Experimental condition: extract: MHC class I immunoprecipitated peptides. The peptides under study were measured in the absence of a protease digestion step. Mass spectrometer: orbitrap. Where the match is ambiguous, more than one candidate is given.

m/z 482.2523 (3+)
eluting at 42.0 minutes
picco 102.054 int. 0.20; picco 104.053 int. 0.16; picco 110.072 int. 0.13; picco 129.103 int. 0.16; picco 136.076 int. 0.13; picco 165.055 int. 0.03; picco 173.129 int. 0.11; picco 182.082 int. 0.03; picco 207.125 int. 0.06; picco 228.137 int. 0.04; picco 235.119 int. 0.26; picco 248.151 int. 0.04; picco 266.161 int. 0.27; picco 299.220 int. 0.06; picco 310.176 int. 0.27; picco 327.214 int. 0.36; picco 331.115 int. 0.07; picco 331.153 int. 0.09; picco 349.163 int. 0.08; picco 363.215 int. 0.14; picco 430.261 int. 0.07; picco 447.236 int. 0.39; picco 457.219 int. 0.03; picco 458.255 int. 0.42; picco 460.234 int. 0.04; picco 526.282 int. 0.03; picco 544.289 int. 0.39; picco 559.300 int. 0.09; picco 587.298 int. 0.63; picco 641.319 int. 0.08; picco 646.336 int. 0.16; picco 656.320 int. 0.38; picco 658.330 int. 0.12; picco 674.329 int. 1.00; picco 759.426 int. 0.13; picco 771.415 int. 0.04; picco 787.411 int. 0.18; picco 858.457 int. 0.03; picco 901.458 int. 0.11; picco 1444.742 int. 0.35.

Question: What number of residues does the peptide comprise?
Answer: 12 residues in total.

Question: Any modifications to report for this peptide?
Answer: Nope.

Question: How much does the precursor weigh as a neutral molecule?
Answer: It is 1443.735 Da, since (m/z − 1.00728) × 3 gives that value.

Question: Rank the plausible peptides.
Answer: RAVMESINPHKY
How sure: 99%

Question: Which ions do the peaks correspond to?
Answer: imm. E = 102.054, imm. M = 104.053, imm. H = 110.072, imm. Y = 136.076, y1 = 182.082, internal PH-CO = 207.125, internal PH = 235.119, internal HK = 266.161, a3 = 299.220, y2 = 310.176, b3 = 327.214, internal NPH = 349.163, internal PHK = 363.215, a4 = 430.261, y3 = 447.236, b4 = 458.255, y4 = 544.289, a5 = 559.300, b5 = 587.298, a6 = 646.336, b6-H2O = 656.320, y5 = 658.330, b6 = 674.329, y6 = 771.415, b7 = 787.411, b8 = 901.458, precursor = 1444.742

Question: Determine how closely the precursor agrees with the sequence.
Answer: The computed m/z is 482.2504; the error is therefore +4.0 ppm.

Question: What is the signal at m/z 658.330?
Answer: You are looking at y5 at m/z 658.330, which corresponds to the last 5 residues (NPHKY), charge 1+.

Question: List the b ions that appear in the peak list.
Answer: b3, b4, b5, b6, b7 and b8.

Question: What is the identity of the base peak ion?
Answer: The signal at m/z 674.329 is annotated b6: the first 6 residues (RAVMES), charge 1+.